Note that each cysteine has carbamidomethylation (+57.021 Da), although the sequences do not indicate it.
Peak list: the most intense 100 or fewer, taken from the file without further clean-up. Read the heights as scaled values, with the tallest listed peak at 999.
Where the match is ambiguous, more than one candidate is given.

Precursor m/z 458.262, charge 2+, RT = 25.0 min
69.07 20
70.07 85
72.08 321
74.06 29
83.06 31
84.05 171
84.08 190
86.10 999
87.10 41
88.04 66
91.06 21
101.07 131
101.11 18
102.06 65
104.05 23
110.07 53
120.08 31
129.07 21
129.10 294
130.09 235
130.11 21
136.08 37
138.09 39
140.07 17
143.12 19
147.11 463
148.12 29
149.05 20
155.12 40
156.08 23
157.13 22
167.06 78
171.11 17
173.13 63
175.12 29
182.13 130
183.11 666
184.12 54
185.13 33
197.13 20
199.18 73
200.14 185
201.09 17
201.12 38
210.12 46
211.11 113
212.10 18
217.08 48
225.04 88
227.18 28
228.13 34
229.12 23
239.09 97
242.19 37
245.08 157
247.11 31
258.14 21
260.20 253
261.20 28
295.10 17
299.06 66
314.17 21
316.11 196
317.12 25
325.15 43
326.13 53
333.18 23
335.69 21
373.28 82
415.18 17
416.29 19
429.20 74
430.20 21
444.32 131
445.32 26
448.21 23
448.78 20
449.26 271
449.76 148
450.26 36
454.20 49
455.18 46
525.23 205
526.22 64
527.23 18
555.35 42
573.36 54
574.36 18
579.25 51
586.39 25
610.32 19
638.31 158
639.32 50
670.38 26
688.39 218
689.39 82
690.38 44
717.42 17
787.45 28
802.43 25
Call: QVDEALLK (confidence 99%)
Modified residues: none
Molecular formula: C40H70N10O14
Monoisotopic mass: 914.5073 Da
Intensity explained: 73%
Backbone bonds with an ion: 7 of 7
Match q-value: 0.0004
Precursor neutral mass: 914.509 Da
Interpreted peaks: 147.11 y1 | 260.20 y2 | 373.28 y3 | 444.32 y4 | 573.36 y5 | 688.39 y6 | 787.45 y7 | 228.13 b2 | 129.10 y1-H2O | 130.09 y1-NH3 | 242.19 y2-H2O | 555.35 y5-H2O | 670.38 y6-H2O | 335.69 y6-H2O²⁺ | 210.12 b2-H2O | 211.11 b2-NH3 | 325.15 b3-H2O | 326.13 b3-NH3 | 454.20 b4-H2O | 455.18 b4-NH3 | 525.23 b5-H2O | 638.31 b6-H2O | 101.07 a1 | 200.14 a2 | 449.26 p-H2O²⁺ | 157.13 internal-AL-CO | 185.13 internal-AL | 199.18 internal-LL-CO | 201.09 internal-EA | 217.08 internal-DE-CO | 227.18 internal-LL | 245.08 internal-DE | 314.17 internal-EAL | 316.11 internal-DEA | 415.18 internal-VDEA | 429.20 internal-DEAL | 72.08 Imm-V | 84.05 Imm-E-H2O | 84.08 Imm-K-NH3 | 86.10 Imm-L/I | 88.04 Imm-D | 101.11 Imm-K | 102.06 Imm-E | 87.10 Imm-L/I 13C | 130.11 y1-H2O 13C | 148.12 y1 13C | 261.20 y2 13C | 317.12 internal-DEA 13C | 430.20 internal-DEAL 13C | 445.32 y4 13C | 449.76 p-H2O²⁺ 13C | 450.26 p-H2O²⁺ 13C2 | 574.36 y5 13C | 639.32 b6-H2O 13C | 689.39 y6 13C

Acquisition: Cleaved with trypsin. How were the ions fragmented? By HCD.